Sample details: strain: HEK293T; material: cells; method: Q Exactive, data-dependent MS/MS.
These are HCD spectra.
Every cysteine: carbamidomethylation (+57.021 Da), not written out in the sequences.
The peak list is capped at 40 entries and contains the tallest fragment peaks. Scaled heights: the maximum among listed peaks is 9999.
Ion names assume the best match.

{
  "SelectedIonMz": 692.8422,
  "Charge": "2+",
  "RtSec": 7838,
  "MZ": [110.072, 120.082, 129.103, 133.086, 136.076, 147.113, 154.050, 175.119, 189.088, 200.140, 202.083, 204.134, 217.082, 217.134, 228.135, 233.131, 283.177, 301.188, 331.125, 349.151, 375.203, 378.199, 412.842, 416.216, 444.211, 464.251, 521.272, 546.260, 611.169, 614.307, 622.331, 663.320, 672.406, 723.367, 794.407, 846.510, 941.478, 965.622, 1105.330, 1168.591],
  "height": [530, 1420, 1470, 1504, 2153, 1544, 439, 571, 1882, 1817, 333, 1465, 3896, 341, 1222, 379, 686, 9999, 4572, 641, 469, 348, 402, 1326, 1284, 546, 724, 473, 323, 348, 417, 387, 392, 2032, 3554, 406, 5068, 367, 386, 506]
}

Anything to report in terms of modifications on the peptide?
No, there is none to report.

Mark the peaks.
147.113 y1, 204.134 y2, 301.188 y3, 464.251 y4, 521.272 y5, 723.367 y7, 794.407 y8, 941.478 y9, 1168.591 y11, 217.082 b2, 331.125 b3, 444.211 b4, 129.103 y1-H2O, 283.177 y3-H2O, 189.088 a2, 416.216 a4, 200.140 int(NL-CO), 228.135 int(NL), 375.203 int(NLF), 120.082 F immonium, 136.076 Y immonium

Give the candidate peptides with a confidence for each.
SENLFATTGYPGK - 99%

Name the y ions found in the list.
y1, y2, y3, y4, y5, y7, y8, y9 and y11.

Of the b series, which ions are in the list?
b2, b3 and b4.